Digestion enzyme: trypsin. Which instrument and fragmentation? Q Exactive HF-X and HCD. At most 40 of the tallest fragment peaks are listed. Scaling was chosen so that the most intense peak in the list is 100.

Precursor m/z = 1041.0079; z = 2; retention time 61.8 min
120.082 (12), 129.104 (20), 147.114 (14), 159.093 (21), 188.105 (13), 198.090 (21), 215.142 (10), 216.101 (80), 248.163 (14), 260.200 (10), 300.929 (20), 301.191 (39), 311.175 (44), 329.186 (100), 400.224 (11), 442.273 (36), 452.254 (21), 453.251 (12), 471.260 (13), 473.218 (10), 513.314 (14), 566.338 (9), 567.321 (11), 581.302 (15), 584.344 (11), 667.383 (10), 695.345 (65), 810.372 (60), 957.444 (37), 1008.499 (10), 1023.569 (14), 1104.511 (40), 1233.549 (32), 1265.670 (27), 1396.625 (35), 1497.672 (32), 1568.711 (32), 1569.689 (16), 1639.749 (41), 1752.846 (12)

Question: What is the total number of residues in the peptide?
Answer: Residues: 18.

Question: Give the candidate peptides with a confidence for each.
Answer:
* NTLIAATYEFFN(deam)NEGFTK | 95%

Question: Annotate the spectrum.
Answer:
- 329.186: b3
- 216.101: b2
- 695.345: y6
- 810.372: y7
- 311.175: b3-H2O
- 1639.749: y14
- 1104.511: y9
- 301.191: a3
- 957.444: y8
- 442.273: b4
- 1396.625: y11
- 1497.672: y12
- 1233.549: y10
- 1568.711: y13
- 198.090: b2-H2O
- 452.254: y4
- 129.104: y1-H2O
- 581.302: y5
- 513.314: b5
- 147.114: y1
- 248.163: y2
- 188.105: a2
- 1752.846: y15
- 120.082: immonium F
- 567.321: b6-NH3
- 584.344: b6
- 667.383: b7-H2O
- 215.142: internal-TL
- 566.338: b6-H2O

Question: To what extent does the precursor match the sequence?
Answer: The calculated value is m/z 1040.9967, and the resulting error is +10.7 ppm.

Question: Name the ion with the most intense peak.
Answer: It is b3 at m/z 329.186: the first 3 residues (NTL), charge 1+.

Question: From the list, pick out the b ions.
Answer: b2, b3, b4, b5 and b6.

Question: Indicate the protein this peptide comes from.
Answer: Asparagine--tRNA ligase (asnS, A0AB35G0Q0, Leuconostoc gelidum), residues 139 to 156 (other genes whose proteins hold it: 1).